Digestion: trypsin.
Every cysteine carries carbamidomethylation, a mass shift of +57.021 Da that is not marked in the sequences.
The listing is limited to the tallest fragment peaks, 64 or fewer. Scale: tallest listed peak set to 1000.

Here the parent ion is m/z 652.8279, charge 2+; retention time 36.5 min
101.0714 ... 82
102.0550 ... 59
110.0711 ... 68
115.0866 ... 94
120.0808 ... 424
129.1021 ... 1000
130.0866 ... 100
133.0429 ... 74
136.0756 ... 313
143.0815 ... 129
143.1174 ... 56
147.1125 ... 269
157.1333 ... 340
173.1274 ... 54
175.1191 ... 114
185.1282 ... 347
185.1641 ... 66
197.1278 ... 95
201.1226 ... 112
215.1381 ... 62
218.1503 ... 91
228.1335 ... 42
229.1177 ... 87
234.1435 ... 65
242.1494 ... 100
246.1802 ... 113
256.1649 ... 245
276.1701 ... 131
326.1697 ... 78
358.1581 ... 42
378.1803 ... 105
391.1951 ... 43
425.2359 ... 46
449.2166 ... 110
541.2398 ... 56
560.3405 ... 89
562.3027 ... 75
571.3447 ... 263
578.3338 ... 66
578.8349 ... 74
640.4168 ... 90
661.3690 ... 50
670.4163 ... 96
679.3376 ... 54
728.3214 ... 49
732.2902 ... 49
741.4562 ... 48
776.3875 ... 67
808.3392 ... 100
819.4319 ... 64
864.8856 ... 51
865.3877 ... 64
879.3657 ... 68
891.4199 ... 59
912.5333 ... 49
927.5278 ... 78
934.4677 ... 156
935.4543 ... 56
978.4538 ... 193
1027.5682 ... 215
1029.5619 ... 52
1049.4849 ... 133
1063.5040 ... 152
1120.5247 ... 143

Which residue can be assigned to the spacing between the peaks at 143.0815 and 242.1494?
Here the gap is 99.0679, a match for valine (V) with its residue mass of 99.0684.

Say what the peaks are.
{"147.1125": "y1", "218.1503": "y2", "560.3405": "y5", "819.4319": "y7", "934.4677": "y8", "1063.5040": "y9", "143.0815": "b2", "242.1494": "b3", "129.1021": "y1-H2O", "130.0866": "y1-NH3", "201.1226": "y2-NH3", "115.0866": "a2", "101.0714": "immonium Q", "102.0550": "immonium E", "133.0429": "immonium C(cam)"}

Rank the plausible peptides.
AAVEDCVTQLAK
Certainty: very high, 99%

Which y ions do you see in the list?
y1, y2, y5, y7, y8 and y9.

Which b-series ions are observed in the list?
b2 and b3.